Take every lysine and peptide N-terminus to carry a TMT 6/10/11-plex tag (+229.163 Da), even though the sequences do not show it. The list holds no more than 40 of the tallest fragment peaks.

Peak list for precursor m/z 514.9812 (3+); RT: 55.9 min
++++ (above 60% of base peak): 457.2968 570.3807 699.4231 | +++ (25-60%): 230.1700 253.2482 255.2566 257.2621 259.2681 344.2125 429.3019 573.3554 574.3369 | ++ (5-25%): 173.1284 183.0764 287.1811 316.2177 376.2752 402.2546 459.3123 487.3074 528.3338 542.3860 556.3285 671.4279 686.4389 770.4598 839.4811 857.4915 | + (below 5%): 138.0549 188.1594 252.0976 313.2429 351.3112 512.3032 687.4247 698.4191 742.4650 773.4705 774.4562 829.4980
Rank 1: NILEASLNT[Dehydrated]K (90%)
Mods: dehydration on T9
Formula: C63[13C]8H121N15[15N]2O20
Theoretical neutral mass: 1541.9183 Da
Share of listed intensity explained: 67%
Bonds covered: 9 of 9
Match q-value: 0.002
Neutral mass: 1541.922 Da
Ions assigned: 230.1700 cleaved tag, 287.1811 y3^2, 316.2177 a1, 344.2125 b1, 376.2752 y1, 429.3019 a2, 457.2968 b2, 459.3123 y2, 542.3860 a3, 556.3285 y3-17, 570.3807 b3, 573.3554 y3, 671.4279 a4, 686.4389 y4, 699.4231 b4, 742.4650 a5, 770.4598 b5, 773.4705 y5, 829.4980 a6, 839.4811 b6-18, 857.4915 b6

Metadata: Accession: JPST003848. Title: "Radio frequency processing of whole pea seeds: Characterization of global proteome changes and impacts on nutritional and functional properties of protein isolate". The sample comes from Lathyrus oleraceus subsp. oleraceus. Experimental condition: material: seed protein isolate. Enzyme: trypsin. MS used: Q Exactive.